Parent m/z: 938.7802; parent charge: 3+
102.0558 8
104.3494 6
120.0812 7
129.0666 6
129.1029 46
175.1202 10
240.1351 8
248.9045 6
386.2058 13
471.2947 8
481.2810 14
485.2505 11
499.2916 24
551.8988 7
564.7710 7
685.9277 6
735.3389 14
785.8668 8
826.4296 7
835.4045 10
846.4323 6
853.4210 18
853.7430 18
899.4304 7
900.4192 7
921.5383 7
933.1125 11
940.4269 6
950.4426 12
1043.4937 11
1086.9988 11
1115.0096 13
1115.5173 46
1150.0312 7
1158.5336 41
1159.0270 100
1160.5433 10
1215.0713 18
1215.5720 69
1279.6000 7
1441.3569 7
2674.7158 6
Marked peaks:
175.1202: y1+
485.2505: y3+
564.7710: y8++
1115.0096: y18++
1158.5336: y19++
1215.0713: y20++
129.0666: b2+
386.2058: b4+
499.2916: b5+
481.2810: b5-H2O+
471.2947: a5+
933.1125: precursor-NH3+++
102.0558: Imm-E
120.0812: Imm-F
1159.0270: y19++ 13C
Putative IDs:
#1 AGEKLSGSWTEVTPQDRGWEDFYR (confidence 90%)
Mods: none | Chemical formula: C125H180N34O41 | Error: +5.1 ppm | Matched intensity: 44% | Bond coverage: 7 of 23 | From protein: nitrate reductase (quinone) (DEACI_1355, A0A8S0WF62)

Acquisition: Sampled organism(s): Acididesulfobacillus acetoxydans. Experimental condition: strain: DSM 29876; material: cells; medium: anoxic basal medium with glycerol and yeast extract; time: mid-exponential phase; treatment: nitrate as electron acceptor (20 mM nitrate). Enzyme: trypsin. How were the spectra acquired? On Orbitrap Exploris 480, using HCD.